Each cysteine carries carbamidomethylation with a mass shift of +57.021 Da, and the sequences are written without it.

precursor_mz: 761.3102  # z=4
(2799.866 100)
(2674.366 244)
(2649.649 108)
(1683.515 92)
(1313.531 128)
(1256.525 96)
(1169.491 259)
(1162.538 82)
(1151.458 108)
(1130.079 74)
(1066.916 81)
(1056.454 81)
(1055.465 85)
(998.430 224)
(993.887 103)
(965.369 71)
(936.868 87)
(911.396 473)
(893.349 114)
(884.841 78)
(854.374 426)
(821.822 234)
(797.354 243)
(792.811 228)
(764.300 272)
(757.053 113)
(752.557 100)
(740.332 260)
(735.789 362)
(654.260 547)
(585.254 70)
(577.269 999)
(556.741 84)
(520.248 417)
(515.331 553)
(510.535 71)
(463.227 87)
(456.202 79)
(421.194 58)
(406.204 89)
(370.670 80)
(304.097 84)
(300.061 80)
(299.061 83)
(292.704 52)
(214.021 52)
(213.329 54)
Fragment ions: 406.204 (y4); 463.227 (y5); 520.248 (y6); 577.269 (y7); 740.332 (y8); 370.670 (y8^2); 797.354 (y9); 854.374 (y10); 911.396 (y11); 456.202 (y11^2); 998.430 (y12); 556.741 (y14^2); 1169.491 (y15); 585.254 (y15^2); 1256.525 (y16); 654.260 (b9); 735.789 (b18^2); 764.300 (b19^2); 792.811 (b20^2); 893.349 (b23^2); 936.868 (b24^2); 965.369 (b25^2); 993.887 (b26^2); 1151.458 (b31^2); 884.841 (b23-NH3^2)
Proposed peptide: GHSGGSGGGHSGGSGGNYGGGSGSGGGSGGGYGGGSGSR via the M+1 peak
Confidence: fairly high, 90%
Next best: -
Calculated monoisotopic mass: 3040.2025 Da | Intensity explained: 69% | Bond coverage: 17 of 38 | Protein: Keratin, type I cytoskeletal 9 (KRT9, P35527) | Location: 541-579

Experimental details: Organism: Homo sapiens. Recorded for this sample: strain: A549; material: cells; treatment: TNF-alpha; extract: FLAG-TNF receptor complex pull-down, in-gel digestion; method: SILAC labelling; fraction: 7. Acquired with HCD fragmentation.